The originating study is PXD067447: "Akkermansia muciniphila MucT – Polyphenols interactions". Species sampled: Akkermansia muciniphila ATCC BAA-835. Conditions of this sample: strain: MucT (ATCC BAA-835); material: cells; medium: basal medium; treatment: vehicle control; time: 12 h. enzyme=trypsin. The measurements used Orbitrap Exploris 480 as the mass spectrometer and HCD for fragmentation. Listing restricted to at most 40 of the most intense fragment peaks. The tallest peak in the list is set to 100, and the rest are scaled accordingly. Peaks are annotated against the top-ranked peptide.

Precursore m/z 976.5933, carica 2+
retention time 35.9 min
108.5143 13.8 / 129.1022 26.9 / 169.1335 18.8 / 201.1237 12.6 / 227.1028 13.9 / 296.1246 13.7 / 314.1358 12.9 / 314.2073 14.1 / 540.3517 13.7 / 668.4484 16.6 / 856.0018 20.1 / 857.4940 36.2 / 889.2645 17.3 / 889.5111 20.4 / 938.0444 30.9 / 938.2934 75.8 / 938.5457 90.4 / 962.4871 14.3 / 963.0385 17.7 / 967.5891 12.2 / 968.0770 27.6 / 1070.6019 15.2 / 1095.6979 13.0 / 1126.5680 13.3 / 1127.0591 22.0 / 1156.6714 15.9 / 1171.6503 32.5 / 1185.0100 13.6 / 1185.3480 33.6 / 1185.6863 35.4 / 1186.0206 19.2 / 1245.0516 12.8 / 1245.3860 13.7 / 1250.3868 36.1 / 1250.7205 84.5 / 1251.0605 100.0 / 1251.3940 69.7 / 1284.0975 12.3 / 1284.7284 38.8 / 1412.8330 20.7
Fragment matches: 540.3517 -> b5; 668.4484 -> b6; 856.0018 -> y15(2+); 857.4940 -> y7; 938.5457 -> y8-H2O; 967.5891 -> precursor-H2O(2+); 968.0770 -> precursor-NH3(2+); 1070.6019 -> y9; 1095.6979 -> b10; 1171.6503 -> y10; 1284.7284 -> y11; 1412.8330 -> y12
Call: KIGQLKLTNVPMLEVLR (high)
Chemical formula: C88H158N24O23S | Calculated mass: 1951.1652 Da | Error: +3.5 ppm | Backbone bonds with an ion: 6 of 16 | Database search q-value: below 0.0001 | Protein: Type II and III secretion system protein (Amuc_1098, B2UR39) | Location: 376-392 | Protein's organism: Akkermansia muciniphila | Neutral mass: 1951.172 Da | Order not fixed by the main ion series: K1-I2, G3-L5, N9-V10, P11-R17